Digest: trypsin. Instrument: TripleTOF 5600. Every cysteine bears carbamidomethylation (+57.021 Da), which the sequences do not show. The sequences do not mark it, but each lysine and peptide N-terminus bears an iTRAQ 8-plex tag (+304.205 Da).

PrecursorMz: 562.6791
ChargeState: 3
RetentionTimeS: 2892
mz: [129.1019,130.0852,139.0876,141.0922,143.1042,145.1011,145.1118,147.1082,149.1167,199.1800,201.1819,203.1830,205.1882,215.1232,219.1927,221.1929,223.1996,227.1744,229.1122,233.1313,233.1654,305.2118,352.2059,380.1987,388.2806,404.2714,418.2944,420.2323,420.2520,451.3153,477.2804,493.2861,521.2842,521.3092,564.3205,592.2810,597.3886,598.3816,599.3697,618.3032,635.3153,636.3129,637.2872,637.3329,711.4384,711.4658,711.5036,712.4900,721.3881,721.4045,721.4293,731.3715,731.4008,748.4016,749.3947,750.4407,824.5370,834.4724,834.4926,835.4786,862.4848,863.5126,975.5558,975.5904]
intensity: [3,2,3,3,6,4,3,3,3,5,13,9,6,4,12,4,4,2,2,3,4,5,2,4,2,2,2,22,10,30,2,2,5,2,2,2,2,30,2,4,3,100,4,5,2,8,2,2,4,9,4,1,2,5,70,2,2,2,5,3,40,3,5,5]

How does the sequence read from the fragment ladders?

Since the precursor at m/z 562.6791 has charge 3+, its neutral mass is 1685.015 Da.

y ladder, starting at 19.018 for water plus a proton, read from the C-terminus:
y1 451.3153: +432.2975 = K(+304.21)
y2 598.3816: +147.0663 = F
y3 711.4658: +113.0842 = L/I
Remainder from the last y ion to MH+: 974.56 = a gap, left open

b series | from N-terminus | start H+ (1.007):
b1 420.2323: +419.2250 = D with the terminal +304.21
b2 521.2842: +101.0519 = T
b3 636.3129: +115.0287 = D
b4 749.3947: +113.0818 = L/I
b5 862.4848: +113.0901 = L/I
b6 975.5558: +113.0710 = L/I
Last b -> MH+ - H2O (whole peptide): 692.46 = a gap, left open

The matching peptide is DTDLLILFK; 1685.022 Da is its calculated mass. Caveat: nothing in these steps tells L from I.

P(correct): 99%
Fragment matches: {"y1 +K": 451.3153, "y2 +F": 598.3816, "y3 +L": 711.4658, "b1 +D": 420.2323, "b2 +T": 521.2842, "b3 +D": 636.3129, "b4 +L": 749.3947, "b5 +L": 862.4848, "b6 +I": 975.5558, "y4-17^2": 404.2714, "b3-18": 618.3032, "a2": 493.2861, "internal-LL-28": 199.1800, "internal-LL": 227.1744, "tag ion": 305.2118}